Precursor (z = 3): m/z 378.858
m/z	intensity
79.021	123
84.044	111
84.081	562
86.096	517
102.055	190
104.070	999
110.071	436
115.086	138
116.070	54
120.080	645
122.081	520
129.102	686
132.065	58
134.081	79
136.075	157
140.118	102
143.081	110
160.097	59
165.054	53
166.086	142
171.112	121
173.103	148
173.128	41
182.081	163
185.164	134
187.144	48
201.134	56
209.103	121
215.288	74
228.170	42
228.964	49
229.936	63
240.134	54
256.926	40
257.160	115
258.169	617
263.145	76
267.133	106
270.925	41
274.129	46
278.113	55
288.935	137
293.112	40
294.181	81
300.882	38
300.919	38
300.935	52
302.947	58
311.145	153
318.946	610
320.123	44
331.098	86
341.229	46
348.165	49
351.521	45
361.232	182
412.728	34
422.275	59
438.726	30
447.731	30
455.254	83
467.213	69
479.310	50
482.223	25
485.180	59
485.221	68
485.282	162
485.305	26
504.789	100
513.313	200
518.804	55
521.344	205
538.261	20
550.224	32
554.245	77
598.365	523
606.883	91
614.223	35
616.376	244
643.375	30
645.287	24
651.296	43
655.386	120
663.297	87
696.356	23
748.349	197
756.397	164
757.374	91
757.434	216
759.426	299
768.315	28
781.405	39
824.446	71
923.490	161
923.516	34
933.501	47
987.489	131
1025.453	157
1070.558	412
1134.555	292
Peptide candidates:
* HAM(ox)EEVKKF | 0.90
Modifications: oxidation on M3 | Theoretical neutral mass: 1133.5539 Da | Explained intensity: 21% | Source protein: KH domain-containing, RNA-binding, signal transduction-associated protein 1 (KHDRBS1, Q07666) | Taxon: Homo sapiens | Precursor neutral mass: 1133.552 Da | Stretches of unproven order: H1-A2, M3-E4
Matched peaks:
mz,ion
166.086,y1
294.181,y2
422.275,y3
521.344,y4
209.103,b2
485.180,b4
614.223,b5
933.501,y8-64
550.224,b5-64
1134.555,prec
84.044,imm E-18
84.081,imm K-17
102.055,imm E
110.071,imm H
120.080,imm F

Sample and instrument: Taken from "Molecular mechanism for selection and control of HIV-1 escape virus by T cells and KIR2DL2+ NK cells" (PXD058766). Organisms in this study: Homo sapiens and Human immunodeficiency virus 1. Experimental condition: strain: CD4.221-C*12:02; material: B lymphoblastoid cells; treatment: HIV-1 NL4-3 infection; genotype: virus wild type; time: 3 days post infection; extract: HLA class I peptides (W6/32 immunoprecipitation); fraction: even fraction pool. The peptides under study were measured in the absence of a protease digestion step. Instrument | Q Exactive HF.